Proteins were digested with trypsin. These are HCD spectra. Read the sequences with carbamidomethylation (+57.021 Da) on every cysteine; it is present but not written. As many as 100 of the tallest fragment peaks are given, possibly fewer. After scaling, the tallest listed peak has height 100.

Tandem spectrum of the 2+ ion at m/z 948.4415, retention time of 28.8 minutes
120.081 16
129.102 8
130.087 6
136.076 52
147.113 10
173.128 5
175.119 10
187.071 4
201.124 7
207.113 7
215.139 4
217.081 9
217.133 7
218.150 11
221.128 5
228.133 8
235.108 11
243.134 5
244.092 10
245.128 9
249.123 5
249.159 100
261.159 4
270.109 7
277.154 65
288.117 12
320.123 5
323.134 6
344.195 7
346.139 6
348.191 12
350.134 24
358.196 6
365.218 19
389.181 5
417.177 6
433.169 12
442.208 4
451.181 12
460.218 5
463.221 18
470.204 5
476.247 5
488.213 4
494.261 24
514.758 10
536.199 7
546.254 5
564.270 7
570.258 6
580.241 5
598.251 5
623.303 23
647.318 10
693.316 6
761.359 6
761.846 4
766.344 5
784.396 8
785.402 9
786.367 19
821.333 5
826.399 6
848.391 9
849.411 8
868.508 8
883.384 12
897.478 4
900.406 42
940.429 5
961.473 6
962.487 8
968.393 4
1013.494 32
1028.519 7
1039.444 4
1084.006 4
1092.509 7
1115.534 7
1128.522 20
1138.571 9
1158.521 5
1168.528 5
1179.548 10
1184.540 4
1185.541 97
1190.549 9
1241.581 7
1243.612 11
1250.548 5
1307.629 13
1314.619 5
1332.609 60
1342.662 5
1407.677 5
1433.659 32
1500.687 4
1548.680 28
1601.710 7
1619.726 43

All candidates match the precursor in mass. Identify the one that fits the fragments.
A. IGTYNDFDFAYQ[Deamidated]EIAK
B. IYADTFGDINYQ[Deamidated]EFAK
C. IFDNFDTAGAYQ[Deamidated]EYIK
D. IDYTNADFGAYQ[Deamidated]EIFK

Select B (IYADTFGDINYQ[Deamidated]EFAK). b and y ions with a match: 2 for A, 19 for B, 2 for C and 1 for D.

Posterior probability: 0.99
Annotation: 120.081 -> immonium F, 129.102 -> y1-H2O, 130.087 -> y1-NH3, 136.076 -> immonium Y, 147.113 -> y1, 187.071 -> internal-AD, 201.124 -> y2-NH3, 207.113 -> internal-YA-CO, 217.081 -> internal-DT, 218.150 -> y2, 221.128 -> internal-TF-CO, 228.133 -> internal-IN, 235.108 -> internal-YA, 249.123 -> internal-TF, 249.159 -> a2, 270.109 -> internal-ADT-H2O, 277.154 -> b2, 288.117 -> internal-ADT, 320.123 -> internal-FGD, 348.191 -> b3, 350.134 -> internal-YAD, 365.218 -> y3, 451.181 -> internal-YADT, 463.221 -> b4, 476.247 -> y4-H2O, 494.261 -> y4, 536.199 -> internal-NYQ[Deamidated]E, 546.254 -> b5-H2O, 564.270 -> b5, 623.303 -> y5, 786.367 -> y6, 883.384 -> b8, 900.406 -> y7, 1013.494 -> y8, 1092.509 -> b10-H2O, 1128.522 -> y9, 1185.541 -> y10, 1332.609 -> y11, 1433.659 -> y12, 1548.680 -> y13, 1601.710 -> y14-H2O, 1619.726 -> y14